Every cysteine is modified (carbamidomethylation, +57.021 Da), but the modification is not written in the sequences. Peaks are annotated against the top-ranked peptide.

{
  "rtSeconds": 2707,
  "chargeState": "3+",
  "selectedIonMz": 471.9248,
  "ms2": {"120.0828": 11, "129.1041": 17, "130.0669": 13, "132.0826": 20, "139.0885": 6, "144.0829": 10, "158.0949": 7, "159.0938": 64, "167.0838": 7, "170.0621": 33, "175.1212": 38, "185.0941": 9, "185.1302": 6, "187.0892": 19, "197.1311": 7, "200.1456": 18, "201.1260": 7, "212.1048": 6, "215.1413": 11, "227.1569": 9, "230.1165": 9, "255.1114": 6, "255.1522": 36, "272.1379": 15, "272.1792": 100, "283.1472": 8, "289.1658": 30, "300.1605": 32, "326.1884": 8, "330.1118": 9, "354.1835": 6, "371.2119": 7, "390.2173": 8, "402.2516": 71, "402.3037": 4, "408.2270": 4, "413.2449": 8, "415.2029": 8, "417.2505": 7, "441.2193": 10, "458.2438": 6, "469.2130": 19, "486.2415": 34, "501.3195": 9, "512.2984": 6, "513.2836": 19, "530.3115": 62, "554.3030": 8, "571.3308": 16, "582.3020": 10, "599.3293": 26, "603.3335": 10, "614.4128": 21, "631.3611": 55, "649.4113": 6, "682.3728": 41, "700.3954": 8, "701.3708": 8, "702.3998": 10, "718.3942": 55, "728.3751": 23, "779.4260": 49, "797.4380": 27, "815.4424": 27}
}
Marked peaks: y1 175.1212, y2 289.1658, y3 402.2516, y4 530.3115, y5 631.3611, y6 718.3942, y7 815.4424, y7²⁺ 408.2270, b3 371.2119, b4 486.2415, b5 599.3293, y1-NH3 158.0949, y2-NH3 272.1379, y4-H2O 512.2984, y4-NH3 513.2836, y6-NH3 701.3708, y7-H2O 797.4380, a2 272.1792, a4 458.2438, a5 571.3308, PS-H2O internal 167.0838, PS internal 185.0941, IA internal 185.1302, TQ-H2O internal 212.1048, TQ internal 230.1165, IAD internal 300.1605, IADL internal 413.2449, Imm-W 159.0938
Interpretation: WIADLPSTQLNR (very strong)
Chemical formula: C63H100N18O19
Calculated monoisotopic mass: 1412.7412 Da
Intensity explained: 60%
Backbone bonds with an ion: 9 of 11
Protein: Dedicator of cytokinesis protein 8 (DOCK8, Q8NF50)
Precursor neutral mass: 1412.753 Da

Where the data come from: Biological source: Homo sapiens. The peptides come from proteins digested with trypsin. Method used for fragmentation: HCD.